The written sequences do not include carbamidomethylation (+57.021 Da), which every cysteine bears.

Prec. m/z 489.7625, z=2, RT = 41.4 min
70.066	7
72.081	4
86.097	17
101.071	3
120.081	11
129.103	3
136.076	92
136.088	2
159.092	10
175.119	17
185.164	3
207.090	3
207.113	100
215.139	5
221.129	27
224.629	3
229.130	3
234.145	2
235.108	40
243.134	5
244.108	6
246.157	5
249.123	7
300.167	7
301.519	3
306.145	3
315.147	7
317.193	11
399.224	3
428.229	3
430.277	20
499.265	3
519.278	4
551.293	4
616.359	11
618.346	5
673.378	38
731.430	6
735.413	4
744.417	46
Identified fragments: 175.119: y1 | 246.157: y2 | 317.193: y3 | 430.277: y4 | 616.359: y5 | 673.378: y6 | 744.417: y7 | 235.108: b2 | 306.145: b3 | 229.130: y2-NH3 | 300.167: y3-NH3 | 207.113: a2 | 244.108: internal-GW | 315.147: internal-AGW | 428.229: internal-AGWL | 86.097: imm L/I | 136.076: imm Y | 159.092: imm W
Possible sequences: {"AYAGWLAAR": "99%"}
PTMs: none; Formula: C46H67N13O11; Monoisotopic mass: 977.5083 Da; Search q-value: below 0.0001

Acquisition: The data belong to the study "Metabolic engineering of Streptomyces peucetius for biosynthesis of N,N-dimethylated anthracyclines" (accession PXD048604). The sample is from Streptomyces peucetius subsp. caesius. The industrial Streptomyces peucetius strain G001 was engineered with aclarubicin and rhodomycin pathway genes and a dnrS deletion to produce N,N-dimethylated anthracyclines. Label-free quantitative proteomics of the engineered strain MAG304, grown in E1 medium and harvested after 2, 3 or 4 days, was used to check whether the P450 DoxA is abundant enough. The digest was prepared with trypsin. Instrument: Q Exactive HF; fragmentation: HCD.